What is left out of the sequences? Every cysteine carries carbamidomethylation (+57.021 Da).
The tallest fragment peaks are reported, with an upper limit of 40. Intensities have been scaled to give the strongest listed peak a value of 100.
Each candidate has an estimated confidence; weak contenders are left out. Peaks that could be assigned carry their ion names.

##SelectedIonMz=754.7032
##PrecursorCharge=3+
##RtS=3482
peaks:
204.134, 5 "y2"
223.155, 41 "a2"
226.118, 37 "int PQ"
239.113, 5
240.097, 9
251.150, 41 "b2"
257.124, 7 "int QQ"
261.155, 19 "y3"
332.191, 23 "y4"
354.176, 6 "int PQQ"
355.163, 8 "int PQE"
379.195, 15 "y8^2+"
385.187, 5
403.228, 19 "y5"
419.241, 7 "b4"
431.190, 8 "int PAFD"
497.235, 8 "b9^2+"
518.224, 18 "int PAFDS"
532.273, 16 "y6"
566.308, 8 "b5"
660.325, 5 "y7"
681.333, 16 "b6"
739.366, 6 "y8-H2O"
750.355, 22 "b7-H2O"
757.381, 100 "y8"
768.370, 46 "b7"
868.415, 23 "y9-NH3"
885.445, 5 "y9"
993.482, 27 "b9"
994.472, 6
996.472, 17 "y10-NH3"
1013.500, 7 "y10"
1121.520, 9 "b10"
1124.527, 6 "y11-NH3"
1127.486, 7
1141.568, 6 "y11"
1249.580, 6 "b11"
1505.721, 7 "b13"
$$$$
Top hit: HLPAFDSPQQQQQPQEAAGGK (almost certain)
Modifications: none; Formula: C97H148N30O33; Theoretical neutral mass: 2261.0825 Da; Matched intensity: 95%; Cleavages seen: 16 of 20; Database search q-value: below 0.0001; Protein: Uncharacterized protein (CHLRE_10g419050v5, A0A2K3D909); Protein positions: 229-249; Observed mass: 2261.088 Da; Order taken from the database: H1-L2, P3-A4, P8-Q9, G20-K21

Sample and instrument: Taxon: Chlamydomonas reinhardtii. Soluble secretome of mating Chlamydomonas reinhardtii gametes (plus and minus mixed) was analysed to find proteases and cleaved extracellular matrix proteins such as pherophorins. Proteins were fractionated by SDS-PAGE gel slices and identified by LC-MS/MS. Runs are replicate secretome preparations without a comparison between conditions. Recorded for this sample: material: soluble secretome of mating gametes; extract: SDS-PAGE gel slice, tryptic digest. The digest was prepared with trypsin. MS used: Orbitrap Fusion.